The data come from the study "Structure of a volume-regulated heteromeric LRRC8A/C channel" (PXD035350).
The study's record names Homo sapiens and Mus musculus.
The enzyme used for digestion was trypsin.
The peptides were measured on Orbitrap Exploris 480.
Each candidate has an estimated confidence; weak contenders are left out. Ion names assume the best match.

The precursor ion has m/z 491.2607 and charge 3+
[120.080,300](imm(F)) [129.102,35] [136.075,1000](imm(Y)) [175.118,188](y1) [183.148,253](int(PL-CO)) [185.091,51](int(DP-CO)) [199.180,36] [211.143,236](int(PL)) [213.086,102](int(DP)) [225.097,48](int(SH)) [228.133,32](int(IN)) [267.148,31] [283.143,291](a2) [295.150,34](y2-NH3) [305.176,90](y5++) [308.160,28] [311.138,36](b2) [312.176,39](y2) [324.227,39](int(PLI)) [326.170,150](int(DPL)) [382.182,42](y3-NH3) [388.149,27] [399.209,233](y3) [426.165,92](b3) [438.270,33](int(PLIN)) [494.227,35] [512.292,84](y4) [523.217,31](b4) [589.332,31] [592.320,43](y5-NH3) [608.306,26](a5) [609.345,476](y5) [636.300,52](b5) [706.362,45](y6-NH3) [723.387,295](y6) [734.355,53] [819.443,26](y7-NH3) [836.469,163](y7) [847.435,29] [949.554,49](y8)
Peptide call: YFDPLINPISHR
Chance of being right: 99%
Other contenders: none
Elemental formula: C69H102N18O18; Calculated mass: 1470.7619 Da; Precursor mass error: -1.1 ppm; Intensity explained: 94%; Cleavages seen: 10 of 11; Precursor neutral mass: 1470.760 Da; Peptide ends: one end was not made by the enzyme; Order not shown by the fragments: Y1-F2